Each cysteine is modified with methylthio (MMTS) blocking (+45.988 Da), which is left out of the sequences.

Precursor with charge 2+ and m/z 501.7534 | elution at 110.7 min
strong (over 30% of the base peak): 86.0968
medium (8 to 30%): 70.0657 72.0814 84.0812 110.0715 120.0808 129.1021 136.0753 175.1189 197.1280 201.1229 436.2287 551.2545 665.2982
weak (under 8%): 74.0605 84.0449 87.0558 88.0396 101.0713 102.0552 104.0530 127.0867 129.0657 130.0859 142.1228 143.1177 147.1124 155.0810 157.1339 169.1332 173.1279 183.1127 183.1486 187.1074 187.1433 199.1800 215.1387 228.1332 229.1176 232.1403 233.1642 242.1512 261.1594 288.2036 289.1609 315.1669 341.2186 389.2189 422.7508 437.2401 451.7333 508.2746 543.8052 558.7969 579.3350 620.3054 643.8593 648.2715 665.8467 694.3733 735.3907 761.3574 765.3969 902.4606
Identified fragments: 175.12 is y1, 289.16 is y2, 436.23 is y3, 551.25 is y4, 665.30 is y5, 648.27 is y5-NH3, 761.36 is y6-NH3, 84.04 is a1, 197.13 is a2, 228.13 is internal LN, 341.22 is internal ILN, 86.10 is Imm-L/I, 87.06 is Imm-N, 88.04 is Imm-D, 101.07 is Imm-Q, 120.08 is Imm-F
Peptide call: [-17.0265]-QILNDFNR, probability 99%
Molecular formula: C44H67N13O14
Calculated monoisotopic mass: 1001.4930 Da
Share of listed intensity explained: 47%
Cleavages seen: 5 of 7
Source protein: Nucleolar GTP-binding protein 2 (NOG2, P53742)
Location: 452-459
Protein's organism: Saccharomyces cerevisiae
Stretches of unproven order: Q1-L3

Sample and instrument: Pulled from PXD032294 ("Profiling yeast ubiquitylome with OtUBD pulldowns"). The sample was prepared from Saccharomyces cerevisiae. The sample: material: whole cell lysate, affinity pulldown eluate; medium: YPD; time: mid-exponential phase. Enzymatic digestion was performed using trypsin. Spectra from Q Exactive.